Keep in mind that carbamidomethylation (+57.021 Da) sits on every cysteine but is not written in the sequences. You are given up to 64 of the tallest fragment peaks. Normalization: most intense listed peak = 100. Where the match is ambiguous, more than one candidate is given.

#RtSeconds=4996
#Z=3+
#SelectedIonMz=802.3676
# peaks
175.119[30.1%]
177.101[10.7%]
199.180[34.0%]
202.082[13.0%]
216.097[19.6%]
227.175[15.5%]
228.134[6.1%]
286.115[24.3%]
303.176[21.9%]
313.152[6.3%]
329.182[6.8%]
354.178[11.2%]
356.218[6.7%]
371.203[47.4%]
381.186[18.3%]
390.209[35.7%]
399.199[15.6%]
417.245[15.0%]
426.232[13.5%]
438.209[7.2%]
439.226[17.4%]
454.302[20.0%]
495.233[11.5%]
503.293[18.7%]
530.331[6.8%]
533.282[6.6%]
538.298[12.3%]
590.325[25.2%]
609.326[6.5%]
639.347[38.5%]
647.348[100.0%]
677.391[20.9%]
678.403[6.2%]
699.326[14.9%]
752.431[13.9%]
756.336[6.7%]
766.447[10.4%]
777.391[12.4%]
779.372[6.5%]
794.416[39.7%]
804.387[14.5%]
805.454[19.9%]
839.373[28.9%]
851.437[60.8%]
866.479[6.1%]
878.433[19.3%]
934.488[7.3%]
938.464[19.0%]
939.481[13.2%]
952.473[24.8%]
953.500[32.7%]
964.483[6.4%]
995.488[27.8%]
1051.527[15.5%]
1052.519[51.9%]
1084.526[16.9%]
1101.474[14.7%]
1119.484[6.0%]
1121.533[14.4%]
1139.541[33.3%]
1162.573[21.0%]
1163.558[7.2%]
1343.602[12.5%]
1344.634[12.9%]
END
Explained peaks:
- 175.12: y1 +R
- 303.18: y3 +GA
- 390.21: y4 +S
- 503.29: y5 +I
- 590.33: y6 +S
- 647.35: y7 +G
- 794.42: y8 +F
- 851.44: y9 +G
- 938.46: y10 +S
- 995.49: y11 +G
- 1052.52: y12 +G
- 1139.54: y13 +S
- 286.12: b5
- 399.20: b6 +I
- 1119.48: b16
- 777.39: y8-NH3
- 1121.53: y13-H2O
- 381.19: b6-H2O
- 438.21: b7-H2O
- 495.23: b8-H2O
- 699.33: b10-H2O
- 756.34: b11-H2O
- 1101.47: b16-H2O
- 371.20: a6
- 202.08: int(GGS)
- 216.10: int(SGA)
- 228.13: int(GGI)
- 329.18: int(ISGA)
Best candidate: GGGGGIGGGFGGGSSGFSGGSGFGSISGAR
ID confidence: high
Mods: none
Molecular formula: C100H149N33O37
Theoretical neutral mass: 2404.0792 Da
Cleavages seen: 15 of 29
From protein: Keratin, type II cytoskeletal 3 (KRT3, P12035)
Location: 567-596
Species: Homo sapiens

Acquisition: This one is from Homo sapiens. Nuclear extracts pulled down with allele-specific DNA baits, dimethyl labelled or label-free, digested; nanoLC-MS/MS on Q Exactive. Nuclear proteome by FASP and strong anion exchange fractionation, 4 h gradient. Experimental condition: strain: SNU175. For digestion, trypsin was used. The peptide ions were fragmented by HCD.